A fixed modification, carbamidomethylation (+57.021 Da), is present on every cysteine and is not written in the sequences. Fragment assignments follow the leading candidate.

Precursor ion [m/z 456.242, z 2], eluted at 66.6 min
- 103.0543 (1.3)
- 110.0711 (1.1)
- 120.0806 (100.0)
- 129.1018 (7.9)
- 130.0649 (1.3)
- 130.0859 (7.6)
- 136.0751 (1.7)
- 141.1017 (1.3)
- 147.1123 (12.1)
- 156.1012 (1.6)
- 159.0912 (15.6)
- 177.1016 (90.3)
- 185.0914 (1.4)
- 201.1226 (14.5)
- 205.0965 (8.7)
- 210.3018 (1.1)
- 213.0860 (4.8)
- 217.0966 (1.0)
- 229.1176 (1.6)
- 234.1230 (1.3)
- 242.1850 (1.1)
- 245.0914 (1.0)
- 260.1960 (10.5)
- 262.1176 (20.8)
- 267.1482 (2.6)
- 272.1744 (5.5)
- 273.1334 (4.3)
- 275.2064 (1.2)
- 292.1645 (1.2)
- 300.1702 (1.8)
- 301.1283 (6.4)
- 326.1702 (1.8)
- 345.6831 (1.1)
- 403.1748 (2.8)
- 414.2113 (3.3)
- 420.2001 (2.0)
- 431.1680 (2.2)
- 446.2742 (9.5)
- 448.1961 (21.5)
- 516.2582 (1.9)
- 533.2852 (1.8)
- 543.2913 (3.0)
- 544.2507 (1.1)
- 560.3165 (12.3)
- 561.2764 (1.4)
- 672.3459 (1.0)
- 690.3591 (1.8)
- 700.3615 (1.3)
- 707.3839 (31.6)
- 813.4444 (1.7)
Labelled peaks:
immonium F: 120.0806
y1-H2O+: 129.1018
y1-NH3+: 130.0859
y1+: 147.1123
immonium W: 159.0912
a2+: 177.1016
b2+: 205.0965
internal FN-CO: 234.1230
y2-H2O+: 242.1850
y2+: 260.1960
internal FN: 262.1176
internal WI-CO: 272.1744
internal NW-CO: 273.1334
internal WI: 300.1702
internal NW: 301.1283
y5-NH3++: 345.6831
internal NWI: 414.2113
y3+: 446.2742
b4-H2O+: 448.1961
y4-NH3+: 543.2913
y4+: 560.3165
internal FNWI: 561.2764
y5-NH3+: 690.3591
y5+: 707.3839
Sequences that fit:
1. GFFNWIK | 99%
Formula: C47H62N10O9 | Calculated monoisotopic mass: 910.4701 Da | Intensity explained: 87% | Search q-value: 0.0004 | Source protein: Uncharacterized protein LOC116295164 (LOC116295164, A0A6P8I1K6) | Residues: 4-10 | Measured neutral mass: 910.469 Da | Residues whose order the peaks leave open: G1-F2

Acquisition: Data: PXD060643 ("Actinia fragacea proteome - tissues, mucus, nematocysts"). Sample origin: Actinia fragacea. The digesting enzyme was trypsin. MS used: Q Exactive HF.